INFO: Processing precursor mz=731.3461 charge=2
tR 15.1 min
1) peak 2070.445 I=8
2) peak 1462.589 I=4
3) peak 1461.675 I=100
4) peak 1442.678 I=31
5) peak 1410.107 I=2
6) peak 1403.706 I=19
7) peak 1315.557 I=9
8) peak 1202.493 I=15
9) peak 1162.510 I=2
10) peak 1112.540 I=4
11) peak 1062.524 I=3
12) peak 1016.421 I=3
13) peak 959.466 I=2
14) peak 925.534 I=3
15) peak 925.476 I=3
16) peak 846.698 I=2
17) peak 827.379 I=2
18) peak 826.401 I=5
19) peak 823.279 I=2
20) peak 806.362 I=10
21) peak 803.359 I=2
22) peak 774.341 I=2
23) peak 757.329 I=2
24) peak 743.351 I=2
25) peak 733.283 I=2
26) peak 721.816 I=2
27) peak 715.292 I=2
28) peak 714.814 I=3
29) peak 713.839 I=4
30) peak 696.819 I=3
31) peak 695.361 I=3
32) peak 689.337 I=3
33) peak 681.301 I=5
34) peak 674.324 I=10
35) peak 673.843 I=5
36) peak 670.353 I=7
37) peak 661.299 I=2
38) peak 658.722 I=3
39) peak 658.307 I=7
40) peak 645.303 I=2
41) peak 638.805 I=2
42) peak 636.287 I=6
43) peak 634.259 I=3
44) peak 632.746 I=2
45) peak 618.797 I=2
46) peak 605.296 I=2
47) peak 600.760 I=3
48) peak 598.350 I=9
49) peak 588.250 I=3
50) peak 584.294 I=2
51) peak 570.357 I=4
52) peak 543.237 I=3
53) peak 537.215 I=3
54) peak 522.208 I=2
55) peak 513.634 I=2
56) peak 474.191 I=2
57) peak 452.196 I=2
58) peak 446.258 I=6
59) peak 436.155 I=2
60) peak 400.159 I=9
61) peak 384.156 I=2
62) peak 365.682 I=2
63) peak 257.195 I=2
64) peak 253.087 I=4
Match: DHFHVHQDGELK
Match confidence: confident, 99%
Next best: -
PTMs: none
Calculated monoisotopic mass: 1460.6797 Da
Intensity explained: 48%
Bonds covered: 9 of 11
From protein: Thyroxine-binding globulin (LOC116065880, A0A8C9YIC8)
Stretches of unproven order: Q7-D8, G9-E10
What each peak is:
* 446.258 = y4
* 689.337 = y6
* 826.401 = y7
* 925.476 = y8
* 1062.524 = y9
* 605.296 = y10 2+
* 673.843 = y11 2+
* 253.087 = b2
* 400.159 = b3
* 537.215 = b4
* 636.287 = b5
* 1016.421 = b8
* 1202.493 = b10
* 1315.557 = b11
* 658.307 = b11 2+
* 1461.675 = precursor

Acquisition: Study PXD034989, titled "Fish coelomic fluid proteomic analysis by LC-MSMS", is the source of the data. The proteins had been digested by trypsin. Which instrument? timsTOF Pro.